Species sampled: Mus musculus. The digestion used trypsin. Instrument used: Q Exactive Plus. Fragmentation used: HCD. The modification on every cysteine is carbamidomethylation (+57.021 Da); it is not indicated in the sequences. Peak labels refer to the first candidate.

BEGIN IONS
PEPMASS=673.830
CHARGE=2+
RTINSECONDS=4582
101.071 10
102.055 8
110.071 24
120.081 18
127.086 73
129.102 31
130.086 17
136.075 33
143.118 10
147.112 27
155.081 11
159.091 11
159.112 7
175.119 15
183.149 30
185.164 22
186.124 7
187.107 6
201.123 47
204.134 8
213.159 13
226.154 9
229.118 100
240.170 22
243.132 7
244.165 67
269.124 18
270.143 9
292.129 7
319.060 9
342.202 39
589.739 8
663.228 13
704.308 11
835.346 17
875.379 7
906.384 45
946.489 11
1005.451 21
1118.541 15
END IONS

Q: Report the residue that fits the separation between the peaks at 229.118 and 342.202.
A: The observed gap, 113.084, agrees with the residue mass of leucine or isoleucine (L/I), 113.084.

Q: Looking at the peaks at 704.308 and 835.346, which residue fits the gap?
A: Taking the difference yields 131.038, in agreement with methionine (M), residue mass 131.040.

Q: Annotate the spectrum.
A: 147.112 is y1+ | 244.165 is y2+ | 704.308 is y6+ | 835.346 is y7+ | 906.384 is y8+ | 1005.451 is y9+ | 1118.541 is y10+ | 229.118 is b2+ | 342.202 is b3+ | 129.102 is y1-H2O+ | 130.086 is y1-NH3+ | 226.154 is y2-H2O+ | 201.123 is a2+ | 185.164 is internal LV-CO | 213.159 is internal LV | 243.132 is internal EL | 102.055 is E immonium

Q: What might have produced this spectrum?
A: VELVAMN[+0.9840]ETDPK (prob. 95%)